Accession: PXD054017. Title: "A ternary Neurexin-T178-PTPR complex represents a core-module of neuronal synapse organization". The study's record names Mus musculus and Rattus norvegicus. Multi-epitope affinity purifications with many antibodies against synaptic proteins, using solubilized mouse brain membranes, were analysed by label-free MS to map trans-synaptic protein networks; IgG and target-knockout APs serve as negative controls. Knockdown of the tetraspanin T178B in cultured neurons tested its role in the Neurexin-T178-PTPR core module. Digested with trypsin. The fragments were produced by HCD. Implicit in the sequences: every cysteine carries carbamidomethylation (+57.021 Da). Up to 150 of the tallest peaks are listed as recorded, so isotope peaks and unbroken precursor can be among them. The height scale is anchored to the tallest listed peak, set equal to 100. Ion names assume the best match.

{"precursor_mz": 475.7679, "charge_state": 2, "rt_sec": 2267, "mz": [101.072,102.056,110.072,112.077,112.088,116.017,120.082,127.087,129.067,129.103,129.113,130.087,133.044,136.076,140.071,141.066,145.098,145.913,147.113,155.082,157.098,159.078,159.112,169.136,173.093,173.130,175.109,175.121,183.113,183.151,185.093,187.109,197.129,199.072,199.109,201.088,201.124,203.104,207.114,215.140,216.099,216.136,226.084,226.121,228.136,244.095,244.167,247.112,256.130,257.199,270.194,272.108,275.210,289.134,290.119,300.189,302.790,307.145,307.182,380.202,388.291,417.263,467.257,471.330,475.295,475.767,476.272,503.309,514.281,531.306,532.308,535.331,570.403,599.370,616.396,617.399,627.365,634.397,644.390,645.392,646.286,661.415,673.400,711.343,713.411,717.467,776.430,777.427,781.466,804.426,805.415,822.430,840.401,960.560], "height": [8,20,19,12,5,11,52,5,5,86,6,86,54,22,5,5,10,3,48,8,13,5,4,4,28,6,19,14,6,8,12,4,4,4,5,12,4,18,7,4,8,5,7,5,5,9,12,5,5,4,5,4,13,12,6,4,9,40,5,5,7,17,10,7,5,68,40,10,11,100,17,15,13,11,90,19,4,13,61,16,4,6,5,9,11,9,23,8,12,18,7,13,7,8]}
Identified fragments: 112.088: imm. R-NH3, 120.082: imm. F, 129.103: y1-H2O, 129.113: a1, 130.087: y1-NH3, 133.044: imm. C(cam), 147.113: y1, 270.194: b2, 289.134: y2-H2O, 290.119: y2-NH3, 307.145: y2, 417.263: b3, 467.257: precursor-NH3 2+, 475.767: precursor 2+, 476.272: precursor 2+ iso1, 503.309: a4, 514.281: b4-NH3, 531.306: b4, 532.308: b4 iso1, 616.396: a5, 617.399: a5 iso1, 627.365: b5-NH3, 644.390: b5, 645.392: b5 iso1, 776.430: a6, 777.427: a6 iso1, 804.426: b6
Suggested sequence: RLFNLCK, 98%
PTMs: only the fixed ones
Error: +4.7 ppm
Share of listed intensity explained: 61%
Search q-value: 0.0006
Observed mass: 949.521 Da
Stretches of unproven order: R1-L2